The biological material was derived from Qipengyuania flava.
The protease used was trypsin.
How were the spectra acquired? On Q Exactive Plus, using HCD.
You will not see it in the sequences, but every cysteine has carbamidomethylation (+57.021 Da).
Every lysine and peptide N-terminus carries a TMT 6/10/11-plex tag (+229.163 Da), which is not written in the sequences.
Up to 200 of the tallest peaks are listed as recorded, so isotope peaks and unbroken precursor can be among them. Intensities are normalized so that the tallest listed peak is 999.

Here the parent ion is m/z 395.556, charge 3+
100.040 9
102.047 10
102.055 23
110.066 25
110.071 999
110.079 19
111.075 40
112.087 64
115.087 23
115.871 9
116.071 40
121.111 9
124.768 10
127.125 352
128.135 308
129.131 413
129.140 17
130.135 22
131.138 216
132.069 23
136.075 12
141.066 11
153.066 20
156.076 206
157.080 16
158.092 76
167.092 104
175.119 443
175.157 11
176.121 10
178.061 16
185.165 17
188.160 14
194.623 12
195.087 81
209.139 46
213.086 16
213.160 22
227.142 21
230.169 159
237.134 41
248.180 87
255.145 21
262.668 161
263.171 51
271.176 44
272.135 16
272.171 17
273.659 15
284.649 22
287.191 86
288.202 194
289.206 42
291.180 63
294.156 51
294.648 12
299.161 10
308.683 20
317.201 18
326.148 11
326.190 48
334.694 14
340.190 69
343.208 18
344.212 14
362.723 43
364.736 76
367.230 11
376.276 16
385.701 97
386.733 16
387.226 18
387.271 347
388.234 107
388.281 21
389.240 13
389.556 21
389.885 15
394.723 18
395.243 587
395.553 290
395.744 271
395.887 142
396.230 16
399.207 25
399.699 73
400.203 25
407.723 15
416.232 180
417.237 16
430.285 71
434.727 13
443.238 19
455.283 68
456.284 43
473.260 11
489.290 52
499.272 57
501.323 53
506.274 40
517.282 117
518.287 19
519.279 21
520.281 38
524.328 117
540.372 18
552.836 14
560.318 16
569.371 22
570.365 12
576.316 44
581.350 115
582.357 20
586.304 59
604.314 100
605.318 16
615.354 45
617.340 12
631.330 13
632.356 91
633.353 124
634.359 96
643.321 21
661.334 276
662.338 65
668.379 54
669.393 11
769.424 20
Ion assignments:
mz,ion
175.119,y1 +R
288.202,y2 +L
387.271,y3 +V
524.328,y4 +H
262.668,y4++
581.350,y5 +G
291.180,y5++
668.379,y6 +S
334.694,y6++
769.424,y7 +T
287.191,b1 +G
416.232,b2 +E
517.282,b3 +T
604.314,b4 +S
661.334,b5 +G
399.699,b6++ +H
158.092,y1-NH3
271.176,y2-NH3
499.272,b3-H2O
586.304,b4-H2O
643.321,b5-H2O
388.234,a2
489.290,a3
576.316,a4
389.556,parent-H2O+++
389.885,parent-NH3+++
167.092,internal GH-CO
185.165,internal VL-CO
195.087,internal GH
209.139,internal HV-CO
213.160,internal VL
237.134,internal HV
294.156,internal GHV
102.055,immonium E
110.071,immonium H
112.087,immonium R-NH3
230.169,intact tag
127.125,reporter
128.135,reporter
129.131,reporter
129.140,reporter
130.135,reporter
131.138,reporter
111.075,immonium H iso1
176.121,y1 iso1
263.171,y4++ iso1
289.206,y2 iso1
389.240,a2 iso1
400.203,b6++ iso1
417.237,b2 iso1
518.287,b3 iso1
582.357,y5 iso1
605.318,b4 iso1
662.338,b5 iso1
Rank 1: GETSGHVLR, 99%
Modifications: only the fixed ones
Molecular formula: C47[13C]4H86N15[15N]O16
Monoisotopic mass: 1183.6512 Da
Matched intensity: 64%
Backbone bonds with an ion: 8 of 8
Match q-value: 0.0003
Neutral mass: 1183.646 Da
Order not fixed by the main ion series: none